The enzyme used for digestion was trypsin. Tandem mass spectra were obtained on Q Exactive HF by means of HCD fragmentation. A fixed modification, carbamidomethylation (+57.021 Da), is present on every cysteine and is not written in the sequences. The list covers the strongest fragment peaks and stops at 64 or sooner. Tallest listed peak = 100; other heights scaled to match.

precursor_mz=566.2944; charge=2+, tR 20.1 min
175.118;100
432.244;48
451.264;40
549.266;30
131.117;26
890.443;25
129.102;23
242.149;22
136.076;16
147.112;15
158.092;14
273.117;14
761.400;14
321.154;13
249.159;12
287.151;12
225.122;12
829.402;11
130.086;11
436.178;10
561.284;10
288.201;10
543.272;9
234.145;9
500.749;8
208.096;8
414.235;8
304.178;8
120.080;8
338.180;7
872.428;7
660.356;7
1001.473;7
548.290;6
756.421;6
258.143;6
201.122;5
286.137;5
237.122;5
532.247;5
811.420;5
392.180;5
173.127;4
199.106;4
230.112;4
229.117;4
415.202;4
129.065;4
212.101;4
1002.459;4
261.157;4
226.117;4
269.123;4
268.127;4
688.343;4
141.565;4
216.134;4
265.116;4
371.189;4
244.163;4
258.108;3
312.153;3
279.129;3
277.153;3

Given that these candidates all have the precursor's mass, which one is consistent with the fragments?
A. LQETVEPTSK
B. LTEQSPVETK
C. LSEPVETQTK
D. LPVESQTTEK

Best fit: A
In terms of matched b and y ions, the counts are 9 for A, 2 for B, 2 for C and 1 for D.

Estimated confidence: 0.99
Fragment annotation: 432.244 [y4], 890.443 [y8], 129.102 [y1-H2O], 242.149 [b2], 147.112 [y1], 761.400 [y7], 225.122 [b2-NH3], 130.086 [y1-NH3], 561.284 [y5], 543.272 [y5-H2O], 234.145 [y2], 500.749 [y9-H2O^2+], 414.235 [y4-H2O], 872.428 [y8-H2O], 660.356 [y6], 1001.473 [y9-NH3], 286.137 [int. PTS], 268.127 [int. PTS-H2O], 216.134 [y2-H2O], 371.189 [b3]